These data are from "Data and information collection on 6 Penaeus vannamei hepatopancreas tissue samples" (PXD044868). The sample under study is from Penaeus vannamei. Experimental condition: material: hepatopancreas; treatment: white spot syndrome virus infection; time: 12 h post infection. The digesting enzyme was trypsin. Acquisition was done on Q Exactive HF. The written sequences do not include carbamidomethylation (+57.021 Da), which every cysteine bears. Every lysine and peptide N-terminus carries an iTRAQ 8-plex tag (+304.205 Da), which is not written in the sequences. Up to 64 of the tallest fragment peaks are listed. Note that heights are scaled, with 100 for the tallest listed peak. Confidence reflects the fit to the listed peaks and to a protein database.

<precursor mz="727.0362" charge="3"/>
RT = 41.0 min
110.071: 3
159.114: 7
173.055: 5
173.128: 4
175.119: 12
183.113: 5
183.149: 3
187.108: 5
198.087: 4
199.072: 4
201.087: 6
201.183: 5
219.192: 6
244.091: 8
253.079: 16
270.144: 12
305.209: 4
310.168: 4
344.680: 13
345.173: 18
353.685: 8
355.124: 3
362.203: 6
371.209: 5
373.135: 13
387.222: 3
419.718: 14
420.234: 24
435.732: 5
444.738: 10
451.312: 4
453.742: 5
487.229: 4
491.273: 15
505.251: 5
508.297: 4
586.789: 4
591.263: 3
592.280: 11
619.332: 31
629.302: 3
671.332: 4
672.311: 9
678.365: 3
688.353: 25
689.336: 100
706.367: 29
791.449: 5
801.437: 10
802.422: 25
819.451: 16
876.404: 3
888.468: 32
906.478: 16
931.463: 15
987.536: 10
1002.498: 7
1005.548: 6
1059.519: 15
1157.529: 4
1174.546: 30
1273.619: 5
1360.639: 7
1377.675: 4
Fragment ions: {"y1+": 175.119, "y4+": 505.251, "y5+": 592.280, "y6+": 689.336, "y6++": 345.173, "y7+": 802.422, "y8+": 931.463, "y9+": 1002.498, "y10+": 1059.519, "y11+": 1174.546, "y12+": 1273.619, "y13+": 1360.639, "b1+": 420.234, "b2+": 491.273, "b3+": 619.332, "b4+": 706.367, "b5+": 819.451, "b6+": 906.478, "b7+": 1005.548, "b11+": 1377.675, "y6-H2O+": 671.332, "y6-NH3+": 672.311, "y11-NH3+": 1157.529, "b4-H2O+": 688.353, "b5-H2O+": 801.437, "b6-H2O+": 888.468, "b7-H2O+": 987.536, "a5+": 791.449, "internal-SV-CO": 159.114, "internal-N(deam)G": 173.055, "internal-SV": 187.108, "internal-AE": 201.087, "internal-N(deam)GA": 244.091, "internal-N(deam)GAE": 373.135, "internal-SISV": 387.222, "cleaved tag": 305.209}
Top candidate: DAQSISVN(deam)GAEIPSSGWR - 0.99
PTMs: deamidation on N8 | Chemical formula: C86[13C]7H147N26[15N]O33 | Theoretical neutral mass: 2178.0860 Da | Mass error: +0.4 ppm | Matched intensity: 77% | Cleavages seen: 15 of 17 | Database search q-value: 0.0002 | Precursor neutral mass: 2178.087 Da | Residues whose order the peaks leave open: S15-W17